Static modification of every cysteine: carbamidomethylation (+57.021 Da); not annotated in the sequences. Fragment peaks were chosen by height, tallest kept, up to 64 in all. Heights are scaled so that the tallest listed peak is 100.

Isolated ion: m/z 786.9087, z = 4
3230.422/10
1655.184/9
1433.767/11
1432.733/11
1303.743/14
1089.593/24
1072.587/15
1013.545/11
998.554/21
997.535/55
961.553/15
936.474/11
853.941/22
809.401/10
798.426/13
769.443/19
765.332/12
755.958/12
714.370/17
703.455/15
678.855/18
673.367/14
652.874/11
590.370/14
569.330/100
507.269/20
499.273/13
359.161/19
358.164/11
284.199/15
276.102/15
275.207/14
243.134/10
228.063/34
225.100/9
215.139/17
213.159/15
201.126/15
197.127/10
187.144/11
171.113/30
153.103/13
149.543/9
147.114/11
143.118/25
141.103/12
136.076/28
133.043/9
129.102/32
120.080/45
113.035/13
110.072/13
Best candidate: AVLTIDEKGTEAAGAM[+15.9949]FLEAIPMSIPPEVK [85%]
Modified residues: oxidation on M16
Formula: C140H230N32O45S2
Calculated mass: 3143.6134 Da
Bonds covered: 8 of 29
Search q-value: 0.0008
Source protein: Alpha-1-antitrypsin (SERPINA1, P01009)
Taxon: Homo sapiens
Measured neutral mass: 3143.606 Da
Order taken from the database: A1-V2, T4-G14, M16-I21, P22-M23, S24-I25, P26-V29
Marked peaks:
- 147.114: y1
- 569.330: y5
- 769.443: y7
- 997.535: y9
- 499.273: y9^2
- 171.113: b2
- 284.199: b3
- 678.855: b14^2
- 714.370: b15^2
- 129.102: y1-H2O
- 153.103: b2-H2O
- 143.118: a2
- 276.102: int(GAM[+15.9949])
- 358.164: int(IDE)
- 120.080: Imm-F

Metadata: Sample organism: Homo sapiens. Sample details: material: urine; method: Orbitrap Exploris 480, FAIMS 3 compensation voltages, 180 min gradient. For digestion, trypsin was used. How were the ions fragmented? By HCD.